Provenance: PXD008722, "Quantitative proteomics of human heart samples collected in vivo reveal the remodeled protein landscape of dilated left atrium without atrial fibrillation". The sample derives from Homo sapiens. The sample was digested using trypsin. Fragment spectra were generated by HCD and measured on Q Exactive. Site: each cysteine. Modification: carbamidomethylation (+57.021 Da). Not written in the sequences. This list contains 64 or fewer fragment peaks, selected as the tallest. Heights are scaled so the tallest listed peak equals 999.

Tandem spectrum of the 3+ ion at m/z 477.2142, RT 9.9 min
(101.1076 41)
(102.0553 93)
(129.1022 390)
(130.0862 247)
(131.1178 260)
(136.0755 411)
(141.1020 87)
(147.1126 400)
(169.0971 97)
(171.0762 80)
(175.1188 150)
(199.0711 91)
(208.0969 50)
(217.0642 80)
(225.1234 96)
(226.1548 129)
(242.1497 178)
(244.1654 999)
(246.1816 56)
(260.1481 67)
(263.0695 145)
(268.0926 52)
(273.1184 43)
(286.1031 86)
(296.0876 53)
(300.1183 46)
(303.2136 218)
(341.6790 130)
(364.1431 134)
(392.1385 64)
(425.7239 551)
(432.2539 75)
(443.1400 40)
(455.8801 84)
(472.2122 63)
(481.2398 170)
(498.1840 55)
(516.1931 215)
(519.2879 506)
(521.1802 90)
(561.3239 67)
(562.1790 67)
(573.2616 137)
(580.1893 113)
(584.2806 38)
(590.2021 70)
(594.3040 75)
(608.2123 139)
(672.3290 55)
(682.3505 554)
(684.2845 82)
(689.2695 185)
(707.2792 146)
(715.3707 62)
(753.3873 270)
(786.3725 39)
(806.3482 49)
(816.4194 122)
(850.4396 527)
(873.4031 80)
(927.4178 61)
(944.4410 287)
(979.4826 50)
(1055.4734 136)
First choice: M[Oxidation]DSTEPAYSEKR (confidence 99%)
Molecular formula: C58H92N16O24S | Calculated mass: 1428.6191 Da | Error: +1.2 ppm | Matched intensity: 46% | Bond coverage: 9 of 11 | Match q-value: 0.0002 | Protein: Elongation factor 1-alpha 2 (EEF1A2, Q05639) | Location: 155-166 | Taxon: Homo sapiens | Residues the ladder does not order: M1-D2, S3-T4
Fragment matches:
(101.1076 41) = K immonium
(102.0553 93) = E immonium
(129.1022 390) = ?
(130.0862 247) = ?
(131.1178 260) = ?
(136.0755 411) = Y immonium
(141.1020 87) = ?
(147.1126 400) = ?
(169.0971 97) = ?
(171.0762 80) = ?
(175.1188 150) = y1
(199.0711 91) = b2-CH4SO
(208.0969 50) = ?
(217.0642 80) = ?
(225.1234 96) = ?
(226.1548 129) = ?
(242.1497 178) = ?
(244.1654 999) = ?
(246.1816 56) = ?
(260.1481 67) = y4²⁺
(263.0695 145) = b2
(268.0926 52) = ?
(273.1184 43) = ?
(286.1031 86) = b3-CH4SO
(296.0876 53) = ?
(300.1183 46) = ?
(303.2136 218) = y2
(341.6790 130) = y5²⁺
(364.1431 134) = ?
(392.1385 64) = ?
(425.7239 551) = y7²⁺
(432.2539 75) = y3
(443.1400 40) = ?
(455.8801 84) = p-CH4SO³⁺
(472.2122 63) = ?
(481.2398 170) = y8-H2O²⁺
(498.1840 55) = ?
(516.1931 215) = b5-CH4SO
(519.2879 506) = y4
(521.1802 90) = ?
(561.3239 67) = ?
(562.1790 67) = b5-H2O
(573.2616 137) = ?
(580.1893 113) = b5
(584.2806 38) = y10²⁺
(590.2021 70) = ?
(594.3040 75) = ?
(608.2123 139) = ?
(672.3290 55) = ?
(682.3505 554) = y5
(684.2845 82) = b7-CH4SO
(689.2695 185) = ?
(707.2792 146) = ?
(715.3707 62) = ?
(753.3873 270) = y6
(786.3725 39) = ?
(806.3482 49) = ?
(816.4194 122) = ?
(850.4396 527) = y7
(873.4031 80) = ?
(927.4178 61) = ?
(944.4410 287) = ?
(979.4826 50) = y8
(1055.4734 136) = ?